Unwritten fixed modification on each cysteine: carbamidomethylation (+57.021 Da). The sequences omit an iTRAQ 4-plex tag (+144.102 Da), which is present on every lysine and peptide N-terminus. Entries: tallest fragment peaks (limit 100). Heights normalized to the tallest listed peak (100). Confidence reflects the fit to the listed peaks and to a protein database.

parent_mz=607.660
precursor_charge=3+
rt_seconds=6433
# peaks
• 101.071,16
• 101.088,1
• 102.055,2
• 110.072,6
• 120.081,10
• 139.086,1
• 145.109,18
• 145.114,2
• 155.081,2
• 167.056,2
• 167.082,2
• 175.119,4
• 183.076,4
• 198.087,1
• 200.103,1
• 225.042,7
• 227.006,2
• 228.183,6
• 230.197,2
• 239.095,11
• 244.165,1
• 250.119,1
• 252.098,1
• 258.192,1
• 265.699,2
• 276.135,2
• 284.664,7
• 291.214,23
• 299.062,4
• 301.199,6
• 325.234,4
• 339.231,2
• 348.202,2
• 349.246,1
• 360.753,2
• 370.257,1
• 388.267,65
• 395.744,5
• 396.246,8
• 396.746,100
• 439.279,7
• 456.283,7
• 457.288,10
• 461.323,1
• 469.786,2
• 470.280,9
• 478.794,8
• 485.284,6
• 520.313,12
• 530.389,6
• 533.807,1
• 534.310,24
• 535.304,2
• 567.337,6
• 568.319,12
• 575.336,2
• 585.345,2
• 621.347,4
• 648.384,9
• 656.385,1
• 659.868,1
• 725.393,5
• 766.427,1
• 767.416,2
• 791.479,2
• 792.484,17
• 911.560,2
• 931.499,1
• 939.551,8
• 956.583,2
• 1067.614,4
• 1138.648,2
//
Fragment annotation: 101.071 -> imm. Q, 120.081 -> imm. F, 145.109 -> tag ion, 200.103 -> QA internal, 230.197 -> a1, 258.192 -> b1, 265.699 -> b2++, 276.135 -> FQ internal, 291.214 -> y1, 339.231 -> b3++, 370.257 -> y2-H2O, 388.267 -> y2, 396.746 -> b4++, 457.288 -> y3-H3PO4, 470.280 -> b5++, 530.389 -> b2, 534.310 -> b6++, 585.345 -> y4-H3PO4, 656.385 -> y5-H3PO4, 792.484 -> b4, 911.560 -> a5, 939.551 -> b5, 1067.614 -> b6, 1138.648 -> b7
Plausible peptides:
1. LKFDFQAQS[Phospho]PK, probability 99%
Modified residues: phosphorylation on S9
Calculated monoisotopic mass: 1819.9599 Da
Bond coverage: 9 of 10
Protein match: Vinexin (Sorbs3, Q9R1Z8)
Precursor neutral mass: 1819.958 Da
Order taken from the database: Q8-S9

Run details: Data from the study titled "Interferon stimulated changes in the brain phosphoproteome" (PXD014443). The sample was prepared from Mus musculus. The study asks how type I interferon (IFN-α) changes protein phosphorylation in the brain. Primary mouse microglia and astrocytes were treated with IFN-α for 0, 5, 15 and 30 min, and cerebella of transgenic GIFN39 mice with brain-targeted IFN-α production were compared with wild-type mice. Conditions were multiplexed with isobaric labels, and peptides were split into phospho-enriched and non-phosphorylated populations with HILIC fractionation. The proteins underwent trypsin digestion. Analysis was carried out on Q Exactive.